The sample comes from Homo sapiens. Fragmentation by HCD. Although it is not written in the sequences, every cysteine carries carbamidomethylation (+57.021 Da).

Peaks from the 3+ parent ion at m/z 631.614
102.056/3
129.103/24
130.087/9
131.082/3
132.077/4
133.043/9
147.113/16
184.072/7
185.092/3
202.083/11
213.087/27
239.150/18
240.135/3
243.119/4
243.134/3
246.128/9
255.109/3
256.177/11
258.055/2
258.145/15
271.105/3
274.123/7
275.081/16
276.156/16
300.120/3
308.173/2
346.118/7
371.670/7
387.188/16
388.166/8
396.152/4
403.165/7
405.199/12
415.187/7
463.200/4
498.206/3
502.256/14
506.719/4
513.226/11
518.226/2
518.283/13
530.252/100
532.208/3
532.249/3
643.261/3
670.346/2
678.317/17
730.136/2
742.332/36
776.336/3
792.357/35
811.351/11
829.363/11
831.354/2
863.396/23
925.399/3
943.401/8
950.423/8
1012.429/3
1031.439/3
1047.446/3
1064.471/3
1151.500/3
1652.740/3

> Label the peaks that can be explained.
102.056 → E immonium
129.103 → y_1-18
130.087 → y_1-17
133.043 → C(cam) immonium
147.113 → y_1
184.072 → internal-SN-18
185.092 → internal-PD-28
202.083 → internal-SN
213.087 → internal-PD
239.150 → b_2-17
243.134 → internal-LE
246.128 → internal-CL-28
256.177 → b_2
258.145 → y_2-18
274.123 → internal-CL
275.081 → internal-CN
276.156 → y_2
300.120 → internal-PDS
346.118 → internal-ANC
371.670 → b_6^2
387.188 → y_3-18
388.166 → internal-NCL
403.165 → internal-CLE
405.199 → y_3
415.187 → b_7^2
463.200 → b_8-18^2
502.256 → a_4
506.719 → b_9-18^2
513.226 → b_4-17
518.283 → y_4
530.252 → b_4
532.208 → internal-CLEE
678.317 → y_5
742.332 → b_6
792.357 → y_6
811.351 → b_7-18
829.363 → b_7
863.396 → y_7
925.399 → b_8-18
943.401 → b_8
950.423 → y_8
1012.429 → b_9-18
1047.446 → y_9-17
1064.471 → y_9
1151.500 → y_10

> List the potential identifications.
VRCNPDSNSANCLEEK, confident, 99%